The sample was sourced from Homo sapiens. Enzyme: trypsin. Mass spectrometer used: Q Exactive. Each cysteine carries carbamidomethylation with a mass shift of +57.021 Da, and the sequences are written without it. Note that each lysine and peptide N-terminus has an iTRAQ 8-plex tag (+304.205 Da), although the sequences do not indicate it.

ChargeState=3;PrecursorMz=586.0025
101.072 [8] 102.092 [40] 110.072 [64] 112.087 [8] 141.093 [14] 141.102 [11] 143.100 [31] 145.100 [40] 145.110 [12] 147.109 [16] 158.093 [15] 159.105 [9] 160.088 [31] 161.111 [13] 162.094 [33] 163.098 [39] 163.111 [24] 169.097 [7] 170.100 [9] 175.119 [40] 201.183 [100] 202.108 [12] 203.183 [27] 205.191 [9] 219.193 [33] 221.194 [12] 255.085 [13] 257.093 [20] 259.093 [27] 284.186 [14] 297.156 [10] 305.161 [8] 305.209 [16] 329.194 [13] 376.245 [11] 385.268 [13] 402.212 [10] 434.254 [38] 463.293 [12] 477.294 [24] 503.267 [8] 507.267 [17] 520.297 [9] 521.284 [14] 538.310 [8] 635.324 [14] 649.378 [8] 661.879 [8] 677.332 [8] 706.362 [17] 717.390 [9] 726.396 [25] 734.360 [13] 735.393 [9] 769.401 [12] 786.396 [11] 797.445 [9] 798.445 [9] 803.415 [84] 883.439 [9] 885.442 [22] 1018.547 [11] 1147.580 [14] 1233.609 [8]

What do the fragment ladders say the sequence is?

Precursor m/z 586.0025, charge 3+, neutral mass 1754.986 Da.

The y-ion series, read from the C-terminus, with a start of 19.018 (water plus a proton):
y1 175.119: +156.101 = R
y? 507.267: +332.148 = an unassigned stretch
y? 635.324: +128.057 = Q
y? 706.362: +71.038 = A
y? 803.415: +97.053 = P
The whole peptide (MH+) lies 952.58 above the last y ion, matching an unassigned stretch

b series, N-terminal residue first, counted from a proton (1.007):
b1 434.254: +433.247 = E with the terminal +304.21
b2 521.284: +87.030 = S

Between the cleavages of b 521.284 and y 803.415, by the precursor mass: 432.30 = K(+304.21)

What the steps support is ESKPAQ(332.148 Da)R; they leave the rest open.

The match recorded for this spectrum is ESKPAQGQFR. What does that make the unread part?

332.148 Da is GQF, whose residues add up to 332.148.
Peptide mass: 1754.989 Da (calculated).

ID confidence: 99%
Annotated peaks:
- 101.072: immonium Q
- 112.087: immonium R-NH3
- 158.093: y1-NH3
- 175.119: y1
- 297.156: PAQ internal
- 305.161: y2-NH3
- 402.212: y7²⁺
- 434.254: b1
- 477.294: b3²⁺
- 507.267: y4
- 521.284: b2
- 635.324: y5
- 661.879: y9²⁺
- 706.362: y6
- 786.396: y7-NH3
- 803.415: y7